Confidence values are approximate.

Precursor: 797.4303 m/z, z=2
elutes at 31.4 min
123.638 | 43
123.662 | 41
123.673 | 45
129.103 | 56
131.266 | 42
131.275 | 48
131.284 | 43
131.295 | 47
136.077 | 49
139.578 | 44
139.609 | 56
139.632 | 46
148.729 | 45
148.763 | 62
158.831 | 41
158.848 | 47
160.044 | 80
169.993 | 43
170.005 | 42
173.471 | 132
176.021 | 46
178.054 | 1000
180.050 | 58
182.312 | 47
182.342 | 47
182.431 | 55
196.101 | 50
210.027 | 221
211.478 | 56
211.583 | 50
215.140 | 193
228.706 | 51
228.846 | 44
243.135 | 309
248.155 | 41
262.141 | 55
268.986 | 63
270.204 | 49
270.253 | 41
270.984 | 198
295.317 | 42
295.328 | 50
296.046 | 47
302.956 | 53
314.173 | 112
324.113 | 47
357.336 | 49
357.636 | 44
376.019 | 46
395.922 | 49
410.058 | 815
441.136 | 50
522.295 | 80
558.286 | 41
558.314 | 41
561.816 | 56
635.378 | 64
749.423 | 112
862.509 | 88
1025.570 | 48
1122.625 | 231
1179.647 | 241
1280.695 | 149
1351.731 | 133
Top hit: IEATGPYLNLFLDK, near certain
PTMs: none
Formula: C75H116N16O22
Intensity explained: 31%
Protein: Arginine--tRNA ligase (argS, Q1Q3W3)
Protein's organism: Kuenenia stuttgartiensis
Residues whose order the peaks leave open: I1-E2, F11-L12, D13-K14
Assigned peaks: 262.141 = y(2) +DK | 522.295 = y(4) +FL | 635.378 = y(5) +L | 749.423 = y(6) +N | 862.509 = y(7) +L | 1025.570 = y(8) +Y | 1122.625 = y(9) +P | 561.816 = y(9) 2+ | 1179.647 = y(10) +G | 1280.695 = y(11) +T | 1351.731 = y(12) +A | 243.135 = b(2) +IE | 314.173 = b(3) +A | 129.103 = y(1)-H2O | 215.140 = a(2) | 136.077 = immonium Y

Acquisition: Sampled organism(s): Candidatus Kuenenia stuttgartensis. Conditions of this sample: run type: fraction series; strain: CSTR1; material: cell extract; extract: size exclusion fraction F18 (0.5 mL); fraction: F18. Proteolytic enzyme: trypsin. Instrument and fragmentation method: Orbitrap Fusion, HCD.